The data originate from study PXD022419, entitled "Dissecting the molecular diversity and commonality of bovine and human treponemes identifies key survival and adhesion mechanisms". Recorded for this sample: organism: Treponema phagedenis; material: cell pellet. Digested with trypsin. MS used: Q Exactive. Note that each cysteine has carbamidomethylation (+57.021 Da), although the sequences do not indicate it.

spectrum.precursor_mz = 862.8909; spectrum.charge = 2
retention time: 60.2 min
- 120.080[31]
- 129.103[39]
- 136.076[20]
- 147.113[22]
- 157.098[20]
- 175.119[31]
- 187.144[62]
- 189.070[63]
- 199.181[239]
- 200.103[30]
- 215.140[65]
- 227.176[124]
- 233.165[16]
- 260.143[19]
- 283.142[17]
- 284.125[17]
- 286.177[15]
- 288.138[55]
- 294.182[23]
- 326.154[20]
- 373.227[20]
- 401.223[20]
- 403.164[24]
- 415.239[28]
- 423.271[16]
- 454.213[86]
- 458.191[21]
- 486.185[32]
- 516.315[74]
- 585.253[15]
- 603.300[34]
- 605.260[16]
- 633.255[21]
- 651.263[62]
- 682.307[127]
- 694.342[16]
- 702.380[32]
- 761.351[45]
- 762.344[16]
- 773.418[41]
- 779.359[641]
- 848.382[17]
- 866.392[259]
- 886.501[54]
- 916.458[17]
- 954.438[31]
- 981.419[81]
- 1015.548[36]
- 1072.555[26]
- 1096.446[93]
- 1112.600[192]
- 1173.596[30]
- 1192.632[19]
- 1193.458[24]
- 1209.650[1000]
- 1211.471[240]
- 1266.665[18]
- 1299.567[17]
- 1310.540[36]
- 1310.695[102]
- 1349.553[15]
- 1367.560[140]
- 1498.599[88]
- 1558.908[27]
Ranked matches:
  LIMGVDDDSPPMCFK (confidence 99%)
Modifications: only the fixed ones | Formula: C74H117N17O24S3 | Calculated monoisotopic mass: 1723.7620 Da | Explained intensity: 54% | Bond coverage: 13 of 14 | Protein match: ABC transporter, substrate-binding protein, family 3 (FUT82_08315, A0A0B7H0C1)
Annotated peaks: [(779.36, "y6"), (866.39, "y7"), (1211.47, "y10"), (199.18, "a2"), (1367.56, "y12"), (682.31, "y5"), (227.18, "b2"), (1096.45, "y9"), (1498.60, "y13"), (454.21, "y3"), (981.42, "y8"), (189.07, "int MG"), (288.14, "int MGV"), (129.10, "y1-H2O"), (1310.54, "y11"), (486.19, "int PPMC"), (120.08, "imm(F)"), (415.24, "b4"), (1193.46, "y10-H2O"), (403.16, "int MGVD"), (294.18, "y2"), (147.11, "y1"), (633.26, "int PPMCF"), (157.10, "int GV"), (326.15, "int PPM"), (401.22, "int IMGV"), (848.38, "y7-H2O"), (585.25, "y4"), (1349.55, "y12-H2O")]
Probably co-isolated: TLAQTPPELAADIVER/2 at m/z 862.47, with y1 175.12, b2 215.14, b3 286.18, y4 516.32, y6 702.38, y7 773.42, y8 886.50, y9 1015.55, y10 1112.60, y11 1209.65, y12 1310.70